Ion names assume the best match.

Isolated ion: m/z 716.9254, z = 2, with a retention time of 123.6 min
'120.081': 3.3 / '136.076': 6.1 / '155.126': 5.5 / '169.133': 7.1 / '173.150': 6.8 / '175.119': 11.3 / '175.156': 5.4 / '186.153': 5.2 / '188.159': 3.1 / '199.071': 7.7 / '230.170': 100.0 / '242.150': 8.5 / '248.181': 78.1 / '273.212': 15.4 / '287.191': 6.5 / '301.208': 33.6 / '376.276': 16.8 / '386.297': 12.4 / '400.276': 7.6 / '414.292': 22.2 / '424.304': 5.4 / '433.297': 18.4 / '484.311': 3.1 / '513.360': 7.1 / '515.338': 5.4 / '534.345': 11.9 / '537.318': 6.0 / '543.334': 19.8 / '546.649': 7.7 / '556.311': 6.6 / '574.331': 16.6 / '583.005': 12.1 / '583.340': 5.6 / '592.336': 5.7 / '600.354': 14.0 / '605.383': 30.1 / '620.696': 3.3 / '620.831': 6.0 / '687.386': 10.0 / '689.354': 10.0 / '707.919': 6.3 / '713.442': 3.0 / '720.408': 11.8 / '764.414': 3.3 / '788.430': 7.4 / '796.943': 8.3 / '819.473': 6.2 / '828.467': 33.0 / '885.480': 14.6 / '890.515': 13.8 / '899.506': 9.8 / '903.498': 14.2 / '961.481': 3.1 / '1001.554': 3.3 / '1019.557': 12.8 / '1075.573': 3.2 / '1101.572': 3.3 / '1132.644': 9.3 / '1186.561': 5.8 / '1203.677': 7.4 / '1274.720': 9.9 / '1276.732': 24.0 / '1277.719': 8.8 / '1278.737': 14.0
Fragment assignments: y1 +K[TMT6plex] = 376.276, y2 +G = 433.297, y3 +T = 534.345, y4 +A = 605.383, y5 +D = 720.408, y7 +GL = 890.515, y8 +E = 1019.557, y9 +I = 1132.644, b1 +[TMT6plex]-A = 301.208, b2 +I = 414.292, b3 +E = 543.334, b4 +G = 600.354, b5 +L = 713.442, b6 +D = 828.467, b7 +A = 899.506, y8-H2O = 1001.554, a1 = 273.212, a2 = 386.297, a3 = 515.338, p-H2O^2 = 707.919, tag ion = 230.170
What it could be:
* [TMT6plex]-AIEGLDATGK[TMT6plex] (confidence 0.99)
Chemical formula: C57[13C]8H111N13[15N]2O20; Monoisotopic mass: 1431.8339 Da; Error: +1.6 ppm; Matched intensity: 50%; Bonds covered: 9 of 9; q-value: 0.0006; Neutral mass: 1431.836 Da; Residues whose order the peaks leave open: none

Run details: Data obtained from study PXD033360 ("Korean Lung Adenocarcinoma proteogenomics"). Organism: Homo sapiens. Sample conditions: material: lung tissue; clinical group: never-smoker lung adenocarcinoma without EGFR or ALK alteration; extract: tryptic peptides, high-pH reversed-phase fraction, global proteome; fraction: 10. The protease used was trypsin. MS/MS on Q Exactive, fragmentation by HCD.